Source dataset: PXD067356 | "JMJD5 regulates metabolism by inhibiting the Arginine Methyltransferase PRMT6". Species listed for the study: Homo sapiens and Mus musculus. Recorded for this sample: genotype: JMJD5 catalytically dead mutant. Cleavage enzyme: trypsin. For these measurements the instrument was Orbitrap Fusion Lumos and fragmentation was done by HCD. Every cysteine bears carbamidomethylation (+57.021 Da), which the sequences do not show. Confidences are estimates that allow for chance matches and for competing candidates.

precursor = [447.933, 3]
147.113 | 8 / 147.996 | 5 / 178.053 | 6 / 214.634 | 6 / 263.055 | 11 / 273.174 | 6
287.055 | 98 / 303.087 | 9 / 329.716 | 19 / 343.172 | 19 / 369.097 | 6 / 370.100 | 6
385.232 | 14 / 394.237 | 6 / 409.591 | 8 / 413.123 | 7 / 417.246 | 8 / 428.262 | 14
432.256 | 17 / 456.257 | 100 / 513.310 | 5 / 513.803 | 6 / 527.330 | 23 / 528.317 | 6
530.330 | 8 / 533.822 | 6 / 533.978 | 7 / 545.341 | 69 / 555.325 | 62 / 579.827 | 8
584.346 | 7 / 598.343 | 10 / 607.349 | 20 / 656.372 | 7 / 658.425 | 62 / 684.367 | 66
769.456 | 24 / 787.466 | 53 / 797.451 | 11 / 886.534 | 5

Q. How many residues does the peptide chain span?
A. 11 residues long.

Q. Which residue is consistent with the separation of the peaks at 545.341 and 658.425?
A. The gap amounts to 113.084; the matching residue is leucine or isoleucine (L/I) at residue mass 113.084.

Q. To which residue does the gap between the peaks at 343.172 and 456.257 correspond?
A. The gap is 113.085, which matches leucine or isoleucine (L/I), residue mass 113.084.

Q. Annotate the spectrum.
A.
147.113	y1
432.256	y3
545.341	y4
273.174	y4++
658.425	y5
329.716	y5++
787.466	y6
394.237	y6++
886.534	y7
409.591	y10+++
343.172	b3
456.257	b4
555.325	b5
684.367	b6
797.451	b7
533.822	b9++
598.343	b10++
527.330	y4-H2O
528.317	y4-NH3
769.456	y6-H2O
385.232	y6-H2O++
428.262	a4
656.372	a6

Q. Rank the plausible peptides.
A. DRALVELLREK, probability 0.99